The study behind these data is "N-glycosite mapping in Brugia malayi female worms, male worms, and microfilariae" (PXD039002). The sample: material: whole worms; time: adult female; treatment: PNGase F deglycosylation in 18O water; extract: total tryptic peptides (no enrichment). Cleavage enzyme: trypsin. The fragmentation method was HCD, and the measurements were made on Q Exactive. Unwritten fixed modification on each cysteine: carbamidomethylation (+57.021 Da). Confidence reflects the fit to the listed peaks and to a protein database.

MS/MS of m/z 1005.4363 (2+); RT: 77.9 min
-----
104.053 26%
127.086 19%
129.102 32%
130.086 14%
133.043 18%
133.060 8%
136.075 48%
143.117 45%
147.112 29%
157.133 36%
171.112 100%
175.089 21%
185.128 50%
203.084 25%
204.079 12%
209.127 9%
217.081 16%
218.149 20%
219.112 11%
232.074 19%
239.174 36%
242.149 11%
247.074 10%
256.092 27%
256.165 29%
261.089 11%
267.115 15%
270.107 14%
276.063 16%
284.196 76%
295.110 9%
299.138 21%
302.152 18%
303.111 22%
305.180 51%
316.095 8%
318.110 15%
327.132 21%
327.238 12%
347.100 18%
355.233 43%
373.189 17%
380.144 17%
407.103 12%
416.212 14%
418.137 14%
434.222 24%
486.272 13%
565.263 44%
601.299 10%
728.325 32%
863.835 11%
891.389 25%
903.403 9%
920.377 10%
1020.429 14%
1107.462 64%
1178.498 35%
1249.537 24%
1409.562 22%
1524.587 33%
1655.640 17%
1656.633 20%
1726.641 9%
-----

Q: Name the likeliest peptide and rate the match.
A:
* VAIAMDCAASEYYMESAK | very high, 99%

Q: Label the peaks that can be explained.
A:
b(2): 171.11
b(3): 284.20
y(9): 1107.46
y(3): 305.18
int AI: 185.13
imm. Y: 136.08
a(2): 143.12
y(5): 565.26
b(4): 355.23
int AI-CO: 157.13
y(10): 1178.50
y(13): 1524.59
y(1)-H2O: 129.10
y(6): 728.33
int AIA: 256.17
y(1): 147.11
imm. M: 104.05
int AM: 203.08
y(7): 891.39
y(4): 434.22
y(11): 1249.54
y(12): 1409.56
int CAA: 303.11
int AM-CO: 175.09
int YY: 327.13
int YY-CO: 299.14
y(2): 218.15
y(14) M+1: 1656.63
int CA: 232.07
imm. C(cam): 133.04
int DCA: 347.10
y(14): 1655.64
int SEY: 380.14
int SE: 217.08
int DC: 276.06
int AMD: 318.11
int YM-CO: 267.12
int DCAA: 418.14
y(8): 1020.43
y(1)-NH3: 130.09
y(4)-H2O: 416.21
b(5): 486.27
a(4): 327.24
int CA-CO: 204.08
int MDC: 407.10
y(15) 2+: 863.84
int ME: 261.09
b(6): 601.30
int MD: 247.07
y(16) 2+: 920.38
b(9): 903.40
int YM: 295.11

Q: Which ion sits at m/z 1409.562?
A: m/z 1409.562 is identified as y(12), representing the last 12 residues (CAASEYYMESAK), charge 1+.

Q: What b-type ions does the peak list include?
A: b2, b3, b4, b5, b6 and b9.

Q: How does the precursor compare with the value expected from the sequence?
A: The theoretical value, m/z 1005.4363, yields a relative error of 0.0 ppm.

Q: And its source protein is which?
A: Enolase (W5XWA0), residues 240 to 257; the same sequence is also encoded elsewhere (other genes: 2).